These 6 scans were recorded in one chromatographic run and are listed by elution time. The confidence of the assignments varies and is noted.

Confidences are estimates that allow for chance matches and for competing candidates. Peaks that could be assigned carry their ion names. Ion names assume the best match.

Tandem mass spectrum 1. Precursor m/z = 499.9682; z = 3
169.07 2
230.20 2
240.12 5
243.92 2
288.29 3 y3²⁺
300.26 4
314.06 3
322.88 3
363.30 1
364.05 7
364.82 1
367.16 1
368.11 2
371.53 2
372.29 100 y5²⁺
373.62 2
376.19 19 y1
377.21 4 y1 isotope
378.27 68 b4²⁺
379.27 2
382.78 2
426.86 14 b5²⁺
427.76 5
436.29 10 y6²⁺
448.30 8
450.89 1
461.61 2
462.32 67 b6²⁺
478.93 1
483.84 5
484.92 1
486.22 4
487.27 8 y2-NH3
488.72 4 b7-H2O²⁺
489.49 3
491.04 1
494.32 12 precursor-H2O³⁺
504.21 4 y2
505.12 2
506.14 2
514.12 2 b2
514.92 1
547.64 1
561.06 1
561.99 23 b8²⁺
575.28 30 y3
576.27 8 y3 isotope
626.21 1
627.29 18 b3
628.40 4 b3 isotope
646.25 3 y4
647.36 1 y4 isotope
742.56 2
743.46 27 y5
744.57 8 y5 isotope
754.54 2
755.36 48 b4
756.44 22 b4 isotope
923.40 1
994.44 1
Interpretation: (tmt)-HFIQPAAQK(tmt) - confident
Mass error: -2.8 ppm | Share of listed intensity explained: 85% | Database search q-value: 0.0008 | Taxon: Homo sapiens

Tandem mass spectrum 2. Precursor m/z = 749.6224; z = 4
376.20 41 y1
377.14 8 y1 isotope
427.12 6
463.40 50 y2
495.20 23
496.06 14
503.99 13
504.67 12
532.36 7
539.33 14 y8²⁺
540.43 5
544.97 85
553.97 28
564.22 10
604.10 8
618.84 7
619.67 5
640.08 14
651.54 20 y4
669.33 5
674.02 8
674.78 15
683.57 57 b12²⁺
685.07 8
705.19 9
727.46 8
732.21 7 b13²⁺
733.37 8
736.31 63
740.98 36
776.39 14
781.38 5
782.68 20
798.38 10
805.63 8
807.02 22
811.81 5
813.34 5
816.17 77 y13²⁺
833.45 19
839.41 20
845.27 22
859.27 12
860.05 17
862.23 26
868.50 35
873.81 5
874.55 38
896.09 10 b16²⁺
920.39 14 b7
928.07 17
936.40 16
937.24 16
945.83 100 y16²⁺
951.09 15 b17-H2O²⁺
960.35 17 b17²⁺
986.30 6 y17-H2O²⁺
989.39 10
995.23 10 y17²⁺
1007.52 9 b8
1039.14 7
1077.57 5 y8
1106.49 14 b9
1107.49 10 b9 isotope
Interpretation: (tmt)-DTSATSQSVN(deam)GSPQAEQPSLESTSK(tmt) - fairly confident
Mass error: -2.2 ppm | Share of listed intensity explained: 39% | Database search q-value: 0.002 | Taxon: Homo sapiens

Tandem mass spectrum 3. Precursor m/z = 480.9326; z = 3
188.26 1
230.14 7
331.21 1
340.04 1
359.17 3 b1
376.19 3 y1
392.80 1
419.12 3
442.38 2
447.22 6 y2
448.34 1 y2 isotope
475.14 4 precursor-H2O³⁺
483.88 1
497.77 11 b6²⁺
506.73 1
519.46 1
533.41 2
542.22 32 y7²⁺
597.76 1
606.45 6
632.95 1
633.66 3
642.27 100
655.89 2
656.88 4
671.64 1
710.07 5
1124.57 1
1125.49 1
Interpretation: (tmt)-EGIQWEAK(tmt), carrying a sodium ion in place of a proton (+21.982 Da) at an undetermined site - fairly confident
Taxon: Homo sapiens

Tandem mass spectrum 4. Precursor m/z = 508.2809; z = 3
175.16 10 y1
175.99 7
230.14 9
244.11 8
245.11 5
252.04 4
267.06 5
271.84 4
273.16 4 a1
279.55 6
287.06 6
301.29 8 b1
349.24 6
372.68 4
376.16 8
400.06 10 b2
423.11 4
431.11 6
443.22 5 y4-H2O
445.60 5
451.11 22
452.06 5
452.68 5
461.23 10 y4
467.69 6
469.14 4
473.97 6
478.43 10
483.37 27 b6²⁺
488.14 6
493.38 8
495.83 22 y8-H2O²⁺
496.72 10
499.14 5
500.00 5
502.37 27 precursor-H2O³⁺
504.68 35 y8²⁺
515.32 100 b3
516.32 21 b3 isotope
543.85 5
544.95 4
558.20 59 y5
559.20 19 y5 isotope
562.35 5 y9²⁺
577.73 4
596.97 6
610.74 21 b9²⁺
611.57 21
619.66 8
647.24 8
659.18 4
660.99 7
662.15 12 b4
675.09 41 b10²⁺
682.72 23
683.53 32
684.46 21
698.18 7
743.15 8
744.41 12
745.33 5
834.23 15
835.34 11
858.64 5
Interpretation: (tmt)-AVDFFRPSAQR - confident
Mass error: -3.0 ppm | Share of listed intensity explained: 53% | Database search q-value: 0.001 | Taxon: Homo sapiens

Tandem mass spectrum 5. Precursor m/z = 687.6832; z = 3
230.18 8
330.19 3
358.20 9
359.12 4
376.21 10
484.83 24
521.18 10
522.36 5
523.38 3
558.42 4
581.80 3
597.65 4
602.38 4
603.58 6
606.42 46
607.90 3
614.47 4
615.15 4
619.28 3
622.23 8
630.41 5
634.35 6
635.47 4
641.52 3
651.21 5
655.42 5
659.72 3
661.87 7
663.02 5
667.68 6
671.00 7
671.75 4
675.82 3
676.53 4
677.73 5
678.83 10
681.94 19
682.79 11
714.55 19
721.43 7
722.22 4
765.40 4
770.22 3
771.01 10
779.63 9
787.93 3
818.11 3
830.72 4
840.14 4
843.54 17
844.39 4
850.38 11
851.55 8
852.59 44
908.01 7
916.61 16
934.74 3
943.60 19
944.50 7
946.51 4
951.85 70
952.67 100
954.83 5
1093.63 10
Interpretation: none found

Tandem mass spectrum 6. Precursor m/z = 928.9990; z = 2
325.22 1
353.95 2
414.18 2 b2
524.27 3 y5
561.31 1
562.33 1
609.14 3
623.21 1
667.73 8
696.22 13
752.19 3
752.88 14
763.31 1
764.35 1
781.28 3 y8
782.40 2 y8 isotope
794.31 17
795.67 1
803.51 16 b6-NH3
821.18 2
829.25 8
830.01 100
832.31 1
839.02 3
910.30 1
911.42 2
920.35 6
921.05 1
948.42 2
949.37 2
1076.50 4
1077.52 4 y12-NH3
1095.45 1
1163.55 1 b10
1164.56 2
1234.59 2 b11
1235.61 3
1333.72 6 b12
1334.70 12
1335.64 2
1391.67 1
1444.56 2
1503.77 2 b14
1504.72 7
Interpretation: (tmt)-AIFTTGQGASAVGLTAY - fairly confident
Mass error: -2.6 ppm | Share of listed intensity explained: 15% | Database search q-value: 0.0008 | Taxon: Homo sapiens

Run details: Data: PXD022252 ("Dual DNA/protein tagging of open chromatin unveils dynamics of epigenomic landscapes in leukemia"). Organism: Homo sapiens. Sample conditions: material: nuclear lysate; extract: streptavidin enrichment of biotin-tagged chromatin proteins. Proteins were digested with trypsin. Spectra were recorded on LTQ Orbitrap using CID fragmentation. Fragment masses are of low resolution, good to about 0.5 m/z.